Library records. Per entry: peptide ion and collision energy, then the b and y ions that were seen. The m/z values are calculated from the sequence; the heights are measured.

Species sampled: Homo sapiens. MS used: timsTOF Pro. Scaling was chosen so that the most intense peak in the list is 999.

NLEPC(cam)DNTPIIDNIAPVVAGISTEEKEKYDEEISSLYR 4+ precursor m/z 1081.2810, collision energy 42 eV
    [228.134, 504] <b2>
    [357.177, 582] <b3>
    [614.260, 446] <b5>
    [729.287, 388] <b6>
    [738.414, 446] <y6>
    [766.367, 301] <y12++>
    [843.330, 349] <b7>
    [867.457, 417] <y7>
    [944.378, 407] <b8>
    [1009.981, 427] <y16++>
    [1138.550, 407] <y19++>
    [1154.515, 233] <b10>
    [1174.069, 582] <y20++>
    [1223.603, 999] <y21++>
    [1267.599, 291] <b11>
    [1273.137, 766] <y22++>
    [1321.663, 844] <y23++>
    [1357.182, 495] <y24++>
    [1496.669, 378] <b13>

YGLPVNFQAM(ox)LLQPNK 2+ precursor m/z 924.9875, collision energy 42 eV
    [261.156, 574] <y2>
    [358.208, 953] <y3>
    [486.267, 505] <y4>
    [530.297, 517] <b5>
    [644.340, 838] <b6>
    [712.435, 746] <y6>
    [791.409, 999] <b7>
    [859.471, 344] <y7>
    [919.467, 425] <b8>
    [990.504, 356] <b9>
    [1058.566, 299] <y9>
    [1205.635, 299] <y10>
    [1319.678, 781] <y11>
    [1363.708, 413] <b12>
    [1418.746, 459] <y12>
    [1491.766, 241] <b13>

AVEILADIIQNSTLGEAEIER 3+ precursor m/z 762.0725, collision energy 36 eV
    [300.155, 532] <b3>
    [413.239, 317] <b4>
    [417.246, 479] <y3>
    [458.740, 389] <y8++>
    [526.324, 580] <b5>
    [546.288, 269] <y4>
    [597.361, 365] <b6>
    [617.325, 371] <y5>
    [673.831, 473] <y12++>
    [712.388, 748] <b7>
    [730.373, 431] <y13++>
    [746.368, 275] <y6>
    [803.389, 999] <y7>
    [825.472, 479] <b8>
    [916.473, 150] <y8>
    [1017.521, 311] <y9>
    [1066.614, 126] <b10>
    [1104.553, 251] <y10>
    [1180.657, 335] <b11>
    [1218.596, 132] <y11>

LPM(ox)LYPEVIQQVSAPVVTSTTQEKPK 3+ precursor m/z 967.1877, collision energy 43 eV
    [244.166, 638] <y2>
    [358.180, 437] <b3>
    [372.261, 470] <y3>
    [471.264, 235] <b4>
    [501.303, 546] <y4>
    [510.272, 579] <y9++>
    [609.340, 562] <y11++>
    [629.362, 319] <y5>
    [634.327, 865] <b5>
    [657.867, 999] <y12++>
    [693.385, 437] <y13++>
    [730.409, 235] <y6>
    [731.380, 495] <b6>
    [831.457, 470] <y7>
    [850.465, 210] <y16++>
    [860.422, 655] <b7>
    [914.494, 369] <y17++>
    [918.489, 319] <y8>
    [959.491, 663] <b8>
    [971.036, 462] <y18++>
    [1019.537, 311] <y9>
    [1020.570, 588] <y19++>
    [1072.575, 445] <b9>
    [1118.605, 529] <y10>
    [1133.618, 898] <y21++>
    [1200.633, 806] <b10>
    [1215.150, 420] <y22++>
    [1314.726, 537] <y12>
    [1328.692, 722] <b11>
    [1345.209, 218] <y24++>
    [1472.796, 269] <y14>
    [1571.864, 210] <y15>

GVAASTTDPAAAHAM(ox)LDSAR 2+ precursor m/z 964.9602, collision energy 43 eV
    [299.171, 999] <b4>
    [333.188, 723] <y3>
    [386.203, 330] <b5>
    [448.215, 446] <y4>
    [487.251, 903] <b6>
    [561.299, 553] <y5>
    [588.299, 266] <b7>
    [703.326, 627] <b8>
    [708.334, 425] <y6>
    [779.372, 850] <y7>
    [916.431, 680] <y8>
    [942.453, 670] <b11>
    [987.468, 234] <y9>
    [1013.490, 393] <b12>
    [1058.505, 563] <y10>
    [1129.542, 393] <y11>
    [1150.549, 106] <b13>
    [1221.586, 361] <b14>
    [1226.595, 606] <y12>
    [1341.622, 393] <y13>
    [1442.669, 393] <y14>
    [1543.717, 446] <y15>

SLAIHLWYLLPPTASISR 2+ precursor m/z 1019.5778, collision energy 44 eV
    [272.160, 220] <b3>
    [375.235, 37] <y3>
    [385.245, 107] <b4>
    [462.267, 349] <y4>
    [522.303, 602] <b5>
    [533.304, 323] <y5>
    [635.388, 521] <b6>
    [731.405, 110] <y7>
    [821.467, 298] <b7>
    [828.457, 999] <y8>
    [941.541, 187] <y9>
    [984.530, 195] <b8>
    [1054.625, 279] <y10>
    [1097.614, 250] <b9>
    [1210.698, 158] <b10>
    [1217.689, 121] <y11>
    [1403.768, 114] <y12>
    [1404.804, 37] <b12>
    [1653.911, 37] <y14>

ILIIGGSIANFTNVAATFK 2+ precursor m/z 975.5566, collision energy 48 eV
    [227.175, 451] <b2>
    [294.181, 147] <y2>
    [340.259, 999] <b3>
    [395.229, 332] <y3>
    [453.344, 249] <b4>
    [466.266, 266] <y4>
    [510.365, 210] <b5>
    [537.303, 698] <y5>
    [567.386, 75] <b6>
    [636.372, 169] <y6>
    [654.419, 299] <b7>
    [750.414, 213] <y7>
    [767.503, 125] <b8>
    [838.540, 28] <b9>
    [851.462, 310] <y8>
    [952.583, 227] <b10>
    [998.531, 119] <y9>
    [1099.651, 174] <b11>
    [1112.573, 130] <y10>
    [1183.611, 149] <y11>
    [1200.699, 155] <b12>
    [1296.695, 119] <y12>
    [1383.727, 30] <y13>
    [1413.810, 113] <b14>
    [1440.748, 130] <y14>
    [1497.770, 133] <y15>
    [1610.854, 30] <y16>

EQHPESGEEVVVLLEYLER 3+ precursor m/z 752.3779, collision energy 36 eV
    [258.108, 263] <b2>
    [304.162, 412] <y2>
    [395.167, 169] <b3>
    [417.246, 364] <y3>
    [512.204, 790] <b9++>
    [517.798, 587] <y8++>
    [561.739, 999] <b10++>
    [580.309, 439] <y4>
    [611.273, 567] <b11++>
    [621.263, 81] <b5>
    [660.807, 547] <b12++>
    [708.295, 169] <b6>
    [709.352, 149] <y5>
    [765.316, 439] <b7>
    [822.436, 554] <y6>
    [894.359, 385] <b8>
    [935.520, 344] <y7>
    [1023.401, 371] <b9>
    [1034.588, 702] <y8>
    [1122.470, 405] <b10>
    [1133.656, 290] <y9>
    [1221.538, 67] <b11>
    [1320.607, 364] <b12>

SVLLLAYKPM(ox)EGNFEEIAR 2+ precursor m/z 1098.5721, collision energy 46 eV
    [300.192, 645] <b3>
    [359.240, 621] <y3>
    [413.276, 464] <b4>
    [488.283, 535] <y4>
    [526.360, 519] <b5>
    [597.397, 999] <b6>
    [617.325, 645] <y5>
    [760.460, 409] <b7>
    [888.555, 488] <b8>
    [935.458, 244] <y8>
    [1064.501, 252] <y9>
    [1211.536, 338] <y10>
    [1261.686, 393] <b11>
    [1308.589, 606] <y11>
    [1318.708, 464] <b12>
    [1599.747, 260] <y13>